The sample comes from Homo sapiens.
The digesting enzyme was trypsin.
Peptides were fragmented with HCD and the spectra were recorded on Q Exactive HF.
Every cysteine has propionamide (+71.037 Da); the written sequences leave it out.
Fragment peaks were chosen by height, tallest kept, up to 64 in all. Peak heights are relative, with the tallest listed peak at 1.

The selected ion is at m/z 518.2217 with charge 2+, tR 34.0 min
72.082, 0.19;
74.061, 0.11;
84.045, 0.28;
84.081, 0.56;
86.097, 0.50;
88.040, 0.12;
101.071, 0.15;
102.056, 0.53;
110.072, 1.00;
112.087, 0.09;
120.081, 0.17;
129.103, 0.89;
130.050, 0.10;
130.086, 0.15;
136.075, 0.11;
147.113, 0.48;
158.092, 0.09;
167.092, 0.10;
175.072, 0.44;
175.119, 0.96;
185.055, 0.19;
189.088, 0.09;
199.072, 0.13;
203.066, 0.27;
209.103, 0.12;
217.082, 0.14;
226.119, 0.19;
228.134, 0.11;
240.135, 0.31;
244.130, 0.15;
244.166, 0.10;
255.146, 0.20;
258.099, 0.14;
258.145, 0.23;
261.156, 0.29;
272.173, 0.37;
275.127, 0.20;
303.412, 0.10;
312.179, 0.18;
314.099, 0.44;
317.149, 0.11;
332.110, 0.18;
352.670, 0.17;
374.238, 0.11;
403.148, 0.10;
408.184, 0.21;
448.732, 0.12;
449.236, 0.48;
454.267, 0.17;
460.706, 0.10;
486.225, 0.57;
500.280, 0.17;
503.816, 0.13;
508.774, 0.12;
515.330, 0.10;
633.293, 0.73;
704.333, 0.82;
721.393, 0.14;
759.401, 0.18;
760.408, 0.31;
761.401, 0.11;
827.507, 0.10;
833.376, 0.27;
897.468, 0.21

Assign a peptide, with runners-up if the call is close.
DSEAFCHR
Confidence in the match: 99%
Competing matches: none in contention

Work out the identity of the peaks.
| m/z | ion |
|---|---|
| 84.045 | immonium E-H2O |
| 88.040 | a1 |
| 102.056 | immonium E |
| 110.072 | immonium H |
| 112.087 | immonium R-NH3 |
| 120.081 | immonium F |
| 158.092 | y1-NH3 |
| 175.072 | a2 |
| 175.119 | y1 |
| 185.055 | b2-H2O |
| 189.088 | int. SE-CO |
| 199.072 | int. SE-H2O |
| 203.066 | b2 |
| 217.082 | int. SE |
| 312.179 | y2 |
| 314.099 | b3-H2O |
| 317.149 | y4^2+ |
| 332.110 | b3 |
| 352.670 | y5^2+ |
| 403.148 | b4 |
| 408.184 | y6-H2O^2+ |
| 460.706 | y7^2+ |
| 486.225 | y3 |
| 633.293 | y4 |
| 704.333 | y5 |
| 833.376 | y6 |

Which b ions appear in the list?
b2, b3 and b4.

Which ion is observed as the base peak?
Assignment for m/z 110.072: immonium H, i.e. the immonium ion of histidine.